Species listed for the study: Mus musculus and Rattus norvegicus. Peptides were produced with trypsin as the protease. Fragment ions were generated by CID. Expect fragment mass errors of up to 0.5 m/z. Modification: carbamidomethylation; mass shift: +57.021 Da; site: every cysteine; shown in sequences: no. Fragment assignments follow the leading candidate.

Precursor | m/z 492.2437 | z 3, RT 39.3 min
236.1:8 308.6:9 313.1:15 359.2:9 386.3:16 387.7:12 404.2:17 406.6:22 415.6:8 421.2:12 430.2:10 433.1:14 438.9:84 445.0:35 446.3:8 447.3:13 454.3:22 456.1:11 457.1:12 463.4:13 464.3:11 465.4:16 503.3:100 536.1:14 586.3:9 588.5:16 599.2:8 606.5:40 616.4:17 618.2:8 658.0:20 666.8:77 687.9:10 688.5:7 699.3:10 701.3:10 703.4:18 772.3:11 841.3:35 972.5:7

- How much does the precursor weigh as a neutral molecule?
  Neutral mass = 3 × (m/z − 1.00728) = 1473.709 Da.

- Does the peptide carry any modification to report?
  No, there is none to report.

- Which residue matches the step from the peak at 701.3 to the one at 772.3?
  Gap: 71.0 | Match: alanine (A) | Residue mass: 71.0

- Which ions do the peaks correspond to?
  503.3 (y(4)), 666.8 (y(12)^2), 841.3 (b(9)-18), 445.0 (y(8)^2), 703.4 (y(6)), 616.4 (y(5)), 404.2 (y(3)), 536.1 (b(11)^2), 421.2 (b(9)-18^2), 387.7 (y(7)^2), 772.3 (b(8)), 430.2 (b(9)^2), 701.3 (b(7)), 586.3 (b(6)), 618.2 (y(11)^2), 972.5 (b(10))

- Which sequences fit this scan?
  AAPSCVDASIVEQK
Assignment confidence: almost certain

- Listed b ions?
  b6, b7, b8, b9, b10 and b11.

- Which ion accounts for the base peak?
  The peak at m/z 503.3 is assigned to y(4), which represents the last 4 residues (VEQK), charge 1+.